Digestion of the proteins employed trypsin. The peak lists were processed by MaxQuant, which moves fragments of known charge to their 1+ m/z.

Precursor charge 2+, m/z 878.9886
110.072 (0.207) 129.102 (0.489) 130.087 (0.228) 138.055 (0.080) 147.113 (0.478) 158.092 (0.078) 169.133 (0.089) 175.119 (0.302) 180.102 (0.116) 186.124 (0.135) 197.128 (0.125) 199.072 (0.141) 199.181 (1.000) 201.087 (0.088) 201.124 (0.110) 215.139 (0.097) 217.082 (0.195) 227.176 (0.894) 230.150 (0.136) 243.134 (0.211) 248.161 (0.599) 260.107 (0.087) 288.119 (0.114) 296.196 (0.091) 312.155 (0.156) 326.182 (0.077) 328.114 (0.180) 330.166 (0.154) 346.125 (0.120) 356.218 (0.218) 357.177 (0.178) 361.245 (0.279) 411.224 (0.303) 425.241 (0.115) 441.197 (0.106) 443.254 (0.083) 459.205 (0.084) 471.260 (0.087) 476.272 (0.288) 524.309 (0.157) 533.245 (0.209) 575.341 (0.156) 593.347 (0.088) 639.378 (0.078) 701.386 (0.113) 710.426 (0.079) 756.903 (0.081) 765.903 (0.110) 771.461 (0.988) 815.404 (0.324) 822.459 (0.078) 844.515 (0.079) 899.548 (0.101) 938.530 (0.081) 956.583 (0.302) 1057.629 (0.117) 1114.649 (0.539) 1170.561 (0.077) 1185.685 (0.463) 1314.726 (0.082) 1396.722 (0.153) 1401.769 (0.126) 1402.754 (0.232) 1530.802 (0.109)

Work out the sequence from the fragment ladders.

The precursor's neutral mass is 1755.963 Da, given m/z 878.9886 and charge 2+.

y series, C-terminal residue first, counted from water plus a proton (19.018):
y1 147.113: +128.095 = K
y2 248.161: +101.048 = T
y3 361.245: +113.084 = L/I
y4 476.272: +115.027 = D
y5 575.341: +99.069 = V
y7 771.461: +196.120 = a gap that could be P + V
y8 899.548: +128.087 = K
y9 956.583: +57.035 = G
y10 1057.629: +101.046 = T
y11 1114.649: +57.020 = G
y12 1185.685: +71.036 = A
y13 1314.726: +129.041 = E
y14 1401.769: +87.043 = S
y15 1530.802: +129.033 = E
Last y -> MH+ (whole peptide): 226.17 = a mass that would fit L/I + L/I

The b-ion series, read from the N-terminus, with a start of 1.007 (one proton):
b2 227.176: +226.169 = a mass that would fit L/I + L/I
b3 356.218: +129.042 = E
b4 443.254: +87.036 = S
b(n) 1396.722: +953.468 = an unread stretch
MH+ - H2O - last b ion: 342.24 = an unread stretch

These steps get as far as <gap 226.169>ESEAGTGK<gap 196.120>VDLTK, leaving the gaps open. I and L are not distinguished.

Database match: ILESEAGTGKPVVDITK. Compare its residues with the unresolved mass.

226.169 = IL (calculated 226.168)
196.120 = PV (calculated 196.121)
Peptide mass: 1755.962 Da (calculated).

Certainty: 99%
Fragment ions:
a2	199.181
y7	771.461
b2	227.176
y2	248.161
y11	1114.649
y1-H2O	129.102
y1	147.113
y12	1185.685
PVVD internal	411.224
y9	956.583
y4	476.272
y3	361.245
y1-NH3	130.087
b3	356.218
LE internal	243.134
ES internal	217.082
ESE-H2O internal	328.114
PVVDI internal	524.309
LES-H2O internal	312.155
y5	575.341
LES internal	330.166
b14	1396.722
ES-H2O internal	199.072
y2-H2O	230.150
GK internal	186.124
y14	1401.769
PV internal	197.128
ESE internal	346.125
y10	1057.629
b4-H2O	425.241
SEA internal	288.119
y14++	701.386
y15++	765.903
y15	1530.802
y8	899.548
IT internal	215.139
PVV internal	296.196
PV-CO internal	169.133
y12++	593.347
EA internal	201.087
b4	443.254
y13	1314.726
y15-H2O++	756.903